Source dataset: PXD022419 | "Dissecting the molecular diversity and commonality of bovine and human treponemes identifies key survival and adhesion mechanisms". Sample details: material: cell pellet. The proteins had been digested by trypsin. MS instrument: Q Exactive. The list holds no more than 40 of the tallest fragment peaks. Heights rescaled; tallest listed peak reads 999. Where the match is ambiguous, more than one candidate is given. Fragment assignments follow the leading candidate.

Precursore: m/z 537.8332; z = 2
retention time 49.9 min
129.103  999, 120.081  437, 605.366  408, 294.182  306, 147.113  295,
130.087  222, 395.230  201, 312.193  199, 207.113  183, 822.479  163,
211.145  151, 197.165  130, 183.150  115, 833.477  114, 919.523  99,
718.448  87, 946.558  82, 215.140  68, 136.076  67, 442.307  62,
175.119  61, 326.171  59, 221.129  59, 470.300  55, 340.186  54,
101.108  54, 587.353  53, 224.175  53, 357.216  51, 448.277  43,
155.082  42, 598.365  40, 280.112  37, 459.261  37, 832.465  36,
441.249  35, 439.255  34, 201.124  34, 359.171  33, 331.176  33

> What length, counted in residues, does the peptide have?
9 residues.

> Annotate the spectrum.
101.108 [a1], 120.081 [immonium F], 129.103 [y1-H2O], 130.087 [y1-NH3], 147.113 [y1], 183.150 [int IP-CO], 211.145 [int IP], 215.140 [int LT], 224.175 [b2-H2O], 294.182 [y2], 312.193 [int PLT], 326.171 [int DIP], 340.186 [b3-NH3], 357.216 [b3], 395.230 [y3], 439.255 [int LDIP], 459.261 [int PLTF], 470.300 [b4], 587.353 [y5-H2O], 605.366 [y5], 718.448 [y6], 833.477 [y7], 946.558 [y8]

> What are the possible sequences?
1. KLDIPLTFK (confidence 99%)

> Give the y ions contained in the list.
y1, y2, y3, y5, y6, y7 and y8.

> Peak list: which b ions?
b3 and b4.